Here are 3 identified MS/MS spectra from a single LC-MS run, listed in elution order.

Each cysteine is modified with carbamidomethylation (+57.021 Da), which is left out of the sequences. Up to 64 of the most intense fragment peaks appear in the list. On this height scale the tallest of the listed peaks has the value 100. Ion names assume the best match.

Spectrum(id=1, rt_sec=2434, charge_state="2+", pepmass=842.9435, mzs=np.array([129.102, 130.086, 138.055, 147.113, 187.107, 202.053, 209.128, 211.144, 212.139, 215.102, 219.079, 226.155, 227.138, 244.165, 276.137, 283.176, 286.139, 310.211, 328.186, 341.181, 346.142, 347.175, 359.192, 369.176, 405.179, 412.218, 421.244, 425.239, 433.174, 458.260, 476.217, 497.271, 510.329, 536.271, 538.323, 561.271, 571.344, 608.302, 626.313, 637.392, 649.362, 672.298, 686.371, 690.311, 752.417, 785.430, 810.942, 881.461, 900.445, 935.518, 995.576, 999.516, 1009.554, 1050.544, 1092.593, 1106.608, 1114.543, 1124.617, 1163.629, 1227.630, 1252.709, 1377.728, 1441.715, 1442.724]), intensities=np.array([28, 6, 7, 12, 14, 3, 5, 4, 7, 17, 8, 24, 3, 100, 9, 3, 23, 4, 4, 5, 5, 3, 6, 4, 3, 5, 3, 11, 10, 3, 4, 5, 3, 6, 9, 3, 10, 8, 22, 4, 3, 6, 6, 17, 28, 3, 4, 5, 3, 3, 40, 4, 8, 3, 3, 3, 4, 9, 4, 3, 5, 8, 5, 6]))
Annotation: 244.165 y2, 995.576 y9, 129.102 y1-H2O, 226.155 y2-H2O, 286.139 b3, 626.313 b6-CH4SO, 215.102 b2, 690.311 b6, 187.107 a2, 147.113 y1, 425.239 int PLVD, 571.344 y5, 433.174 b4, 1124.617 y10, 538.323 int PLVDI, 276.137 int M[Oxidation]K, 1377.728 b13-CH4SO, 219.079 int AM[Oxidation], 686.371 y6, 1442.724 b13 13C, 130.086 y1-NH3, 672.298 b6-H2O, 359.192 y3, 1441.715 b13, 497.271 b5-CH4SO, 1252.709 y11, 341.181 y3-H2O, 211.144 int PL, 369.176 b4-CH4SO, 637.392 int PLVDIV, 1114.543 b10, 810.942 precursor-CH4SO^2, 310.211 int PLV, 328.186 int LVD, 1163.629 b11-CH4SO, 999.516 b9, 476.217 int AM[Oxidation]KE, 405.179 a4, 347.175 int AM[Oxidation]K, 1227.630 b11, 935.518 b9-CH4SO, 1050.544 b10-CH4SO, 458.260 y4, 561.271 b5, 900.445 b8, 1106.608 y10-H2O, 227.138 y2-NH3
Leading candidate: DVAM[Oxidation]KEPLVDIVDPK (prob. 99%)
Calculated mass: 1683.8753 Da
Explained intensity: 82%
Stretches of unproven order: D1-V2, P7-L8

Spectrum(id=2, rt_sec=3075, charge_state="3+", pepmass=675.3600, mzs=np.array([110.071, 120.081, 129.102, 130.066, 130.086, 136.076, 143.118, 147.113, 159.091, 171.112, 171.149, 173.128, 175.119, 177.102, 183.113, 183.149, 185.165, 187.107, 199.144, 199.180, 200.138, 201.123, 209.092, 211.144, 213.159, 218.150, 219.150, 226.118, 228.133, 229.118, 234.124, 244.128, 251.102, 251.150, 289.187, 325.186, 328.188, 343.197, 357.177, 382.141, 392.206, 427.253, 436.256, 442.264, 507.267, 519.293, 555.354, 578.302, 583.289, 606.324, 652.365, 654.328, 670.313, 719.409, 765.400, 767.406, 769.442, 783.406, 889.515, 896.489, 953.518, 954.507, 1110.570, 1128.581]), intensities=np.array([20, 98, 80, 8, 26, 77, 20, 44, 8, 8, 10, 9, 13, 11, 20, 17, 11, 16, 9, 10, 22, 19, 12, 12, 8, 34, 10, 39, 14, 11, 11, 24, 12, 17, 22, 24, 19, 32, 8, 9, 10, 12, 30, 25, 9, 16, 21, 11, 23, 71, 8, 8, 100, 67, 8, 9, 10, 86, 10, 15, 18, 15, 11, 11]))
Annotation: 120.081 imm(F), 783.406 y7, 129.102 y1-H2O, 606.324 y6-CH4SO, 719.409 y7-CH4SO, 147.113 y1, 226.118 b2-H2O, 218.150 y2, 343.197 b3, 436.256 y4, 130.086 y1-NH3, 442.264 b4, 325.186 b3-H2O, 244.128 b2, 583.289 y5, 289.187 y3, 200.138 y2-H2O, 555.354 b5, 143.118 int GI-CO, 328.188 int VLD, 201.123 y2-NH3, 953.518 y9, 519.293 y5-CH4SO, 896.489 y8, 427.253 int VVLD, 1128.581 b12, 229.118 int LD, 185.165 int VL-CO, 1110.570 b12-H2O, 769.442 b7, 392.206 y7^2, 889.515 y9-CH4SO, 171.149 int VV-CO, 382.141 int SM[Oxidation]F, 199.144 int VV, 652.365 b6-H2O, 171.112 int GI, 213.159 int VL, 765.400 y7-H2O
Leading candidate: DKVVLDVGSGTGILSM[Oxidation]FAAK (prob. 99%)
Calculated mass: 2023.0660 Da
Explained intensity: 69%
Stretches of unproven order: D1-K2, D6-V7, G8-T11, L14-S15

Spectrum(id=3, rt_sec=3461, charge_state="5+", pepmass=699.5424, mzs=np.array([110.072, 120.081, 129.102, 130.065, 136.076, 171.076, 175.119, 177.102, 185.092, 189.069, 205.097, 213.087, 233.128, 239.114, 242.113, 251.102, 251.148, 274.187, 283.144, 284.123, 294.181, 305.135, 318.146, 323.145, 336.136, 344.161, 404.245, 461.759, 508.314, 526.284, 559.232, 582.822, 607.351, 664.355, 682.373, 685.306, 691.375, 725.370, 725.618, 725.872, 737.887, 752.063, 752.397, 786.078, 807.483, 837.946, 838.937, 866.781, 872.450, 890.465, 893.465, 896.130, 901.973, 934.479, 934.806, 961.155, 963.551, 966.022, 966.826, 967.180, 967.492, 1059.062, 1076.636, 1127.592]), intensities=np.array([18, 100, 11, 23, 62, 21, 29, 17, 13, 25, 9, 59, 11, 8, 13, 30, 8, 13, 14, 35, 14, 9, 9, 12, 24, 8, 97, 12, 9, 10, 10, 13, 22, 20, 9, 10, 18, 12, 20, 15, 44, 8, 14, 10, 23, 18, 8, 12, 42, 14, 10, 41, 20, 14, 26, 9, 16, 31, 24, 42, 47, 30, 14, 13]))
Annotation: 120.081 imm(F), 404.245 y6^2, 136.076 imm(Y), 213.087 int PD, 737.887 y11^2, 872.450 y20^3, 896.130 y21^3, 284.123 int APD, 966.022 y15^2, 1059.062 y16^2, 175.119 y1, 934.806 y22^3 13C, 189.069 b2, 966.826 y23^3, 336.136 b3, 807.483 y6, 664.355 y10^2, 901.973 y14^2, 110.072 imm(H), 837.946 y13^2, 177.102 int GF-CO, 752.397 y17^3 13C, 934.479 y22^3, 185.092 int PD-CO, 1127.592 y17^2, 582.822 y9^2, 461.759 y7^2, 685.306 int PYTHW, 893.465 y14-NH3^2, 526.284 y8^2, 205.097 int GF, 239.114 int TH, 752.063 y17^3
Leading candidate: MGFSTAPDAPYTHWKQTVFYLEDYLTVRR at M+1 (prob. 90%)
Calculated mass: 3491.6972 Da
Explained intensity: 66%
Stretches of unproven order: M1-G2, S4-A6, P10-T12, T17-V18, Y24-R28

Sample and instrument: The sample was taken from Homo sapiens. Protein cleavage by trypsin. Fragmentation used: HCD.